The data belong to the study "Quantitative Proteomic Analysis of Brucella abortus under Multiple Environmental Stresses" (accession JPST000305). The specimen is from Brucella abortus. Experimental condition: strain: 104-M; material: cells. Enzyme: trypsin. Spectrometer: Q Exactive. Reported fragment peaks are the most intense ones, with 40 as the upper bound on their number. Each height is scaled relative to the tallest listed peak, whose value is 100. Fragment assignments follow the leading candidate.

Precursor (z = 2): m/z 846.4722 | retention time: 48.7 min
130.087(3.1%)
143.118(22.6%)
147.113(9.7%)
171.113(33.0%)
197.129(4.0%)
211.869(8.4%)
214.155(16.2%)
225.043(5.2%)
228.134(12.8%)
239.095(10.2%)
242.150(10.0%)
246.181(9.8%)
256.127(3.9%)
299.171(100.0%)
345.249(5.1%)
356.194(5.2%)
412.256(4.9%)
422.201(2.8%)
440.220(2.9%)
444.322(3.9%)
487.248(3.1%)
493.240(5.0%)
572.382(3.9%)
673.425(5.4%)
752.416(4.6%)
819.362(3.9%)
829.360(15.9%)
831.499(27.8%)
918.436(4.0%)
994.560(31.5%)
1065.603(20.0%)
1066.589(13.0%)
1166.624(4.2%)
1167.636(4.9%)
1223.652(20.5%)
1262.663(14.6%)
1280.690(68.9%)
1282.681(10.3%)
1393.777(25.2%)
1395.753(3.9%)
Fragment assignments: 147.113 [y1+ +K] | 246.181 [y2+ +V] | 345.249 [y3+ +V] | 444.322 [y4+ +V] | 572.382 [y5+ +Q] | 673.425 [y6+ +T] | 831.499 [y8+ +GT] | 994.560 [y9+ +Y] | 1065.603 [y10+ +A] | 1166.624 [y11+ +T] | 1223.652 [y12+ +G] | 1280.690 [y13+ +G] | 1393.777 [y14+ +I] | 171.113 [b2+ +AV] | 299.171 [b3+ +Q] | 412.256 [b4+ +I] | 130.087 [y1-NH3+] | 1262.663 [y13-H2O+] | 752.416 [y15-H2O++] | 143.118 [a2+] | 214.155 [int(QI-CO)] | 228.134 [int(VQ)] | 242.150 [int(QI)] | 356.194 [int(QIGG)] | 1167.636 [y11+ M+1]
Call: AVQIGGTAYGTTQVVVK
Certainty: confident
Mods: none; Error: +2.6 ppm; Explained intensity: 83%; Bonds covered: 14 of 16; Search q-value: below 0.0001; Protein match: Dps family protein (BruAb1_2123, Q57AB5); Protein positions: 76-92; Species: Brucella abortus; Order taken from the database: A1-V2, G10-T11